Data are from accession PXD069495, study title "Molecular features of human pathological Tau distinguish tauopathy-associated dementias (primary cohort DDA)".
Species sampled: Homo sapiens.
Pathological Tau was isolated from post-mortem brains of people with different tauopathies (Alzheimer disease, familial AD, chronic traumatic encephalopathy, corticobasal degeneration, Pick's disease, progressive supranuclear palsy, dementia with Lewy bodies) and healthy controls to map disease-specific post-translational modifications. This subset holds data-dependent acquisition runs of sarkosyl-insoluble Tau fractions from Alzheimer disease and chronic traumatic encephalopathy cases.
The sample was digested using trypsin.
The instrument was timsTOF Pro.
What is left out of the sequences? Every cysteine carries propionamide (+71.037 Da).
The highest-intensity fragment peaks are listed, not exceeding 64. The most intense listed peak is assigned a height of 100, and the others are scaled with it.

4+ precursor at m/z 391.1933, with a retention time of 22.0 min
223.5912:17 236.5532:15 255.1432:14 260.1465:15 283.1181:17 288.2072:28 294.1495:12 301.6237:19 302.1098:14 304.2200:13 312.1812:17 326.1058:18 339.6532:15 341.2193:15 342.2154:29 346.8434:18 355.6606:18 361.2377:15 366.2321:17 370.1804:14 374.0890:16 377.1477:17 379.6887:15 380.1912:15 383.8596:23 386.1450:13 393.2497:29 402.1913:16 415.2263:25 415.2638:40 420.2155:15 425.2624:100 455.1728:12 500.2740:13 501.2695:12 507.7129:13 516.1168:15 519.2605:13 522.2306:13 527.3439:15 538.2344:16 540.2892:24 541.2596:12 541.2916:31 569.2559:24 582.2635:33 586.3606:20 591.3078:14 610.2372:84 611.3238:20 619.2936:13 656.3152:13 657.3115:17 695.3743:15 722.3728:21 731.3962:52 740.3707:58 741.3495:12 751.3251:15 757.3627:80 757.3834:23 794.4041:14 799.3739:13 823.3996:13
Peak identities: 312.18 y2 +HR, 425.26 y3 +L, 540.29 y4 +D, 611.32 y5 +A, 740.37 y6 +E, 420.22 y7(2+) +V, 656.32 y11(2+), 569.26 b10(2+)
Proposed peptide: LHYHGDVEADLHR
Confidence in the match: high
Calculated mass: 1560.7433 Da | Precursor error: +0.5 ppm | Backbone bonds with an ion: 7 of 12 | From protein: Adenylate cyclase type 9 (ADCY9, O60503) | Protein's organism: Homo sapiens | Order taken from the database: L1-H2, Y3-D6, H12-R13